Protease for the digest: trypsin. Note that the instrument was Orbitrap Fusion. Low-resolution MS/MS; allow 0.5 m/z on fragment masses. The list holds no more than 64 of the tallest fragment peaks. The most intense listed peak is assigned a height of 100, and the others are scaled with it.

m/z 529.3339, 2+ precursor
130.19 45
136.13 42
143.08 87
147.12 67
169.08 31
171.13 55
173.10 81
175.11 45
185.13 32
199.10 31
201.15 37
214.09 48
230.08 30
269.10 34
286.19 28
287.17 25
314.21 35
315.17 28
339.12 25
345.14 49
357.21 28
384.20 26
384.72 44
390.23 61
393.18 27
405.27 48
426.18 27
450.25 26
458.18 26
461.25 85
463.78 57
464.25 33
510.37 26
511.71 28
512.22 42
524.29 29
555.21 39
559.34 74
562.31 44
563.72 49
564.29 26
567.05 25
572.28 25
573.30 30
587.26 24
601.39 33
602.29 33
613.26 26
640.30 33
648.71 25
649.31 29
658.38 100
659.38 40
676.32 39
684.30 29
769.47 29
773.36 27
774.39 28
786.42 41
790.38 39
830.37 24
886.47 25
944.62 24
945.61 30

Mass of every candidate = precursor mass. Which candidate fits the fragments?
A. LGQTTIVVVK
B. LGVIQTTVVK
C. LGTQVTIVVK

LGTQVTIVVK, option C.

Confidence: very high, 99%
Assigned peaks: a2 (143.08), y1 (147.12), b2 (171.13), y3 (345.14), y4 (458.18), y5 (559.34), a6 (572.28), y6 (658.38), y6 iso1 (659.38), y7-NH3 (769.47), y7 (786.42), y9 (944.62)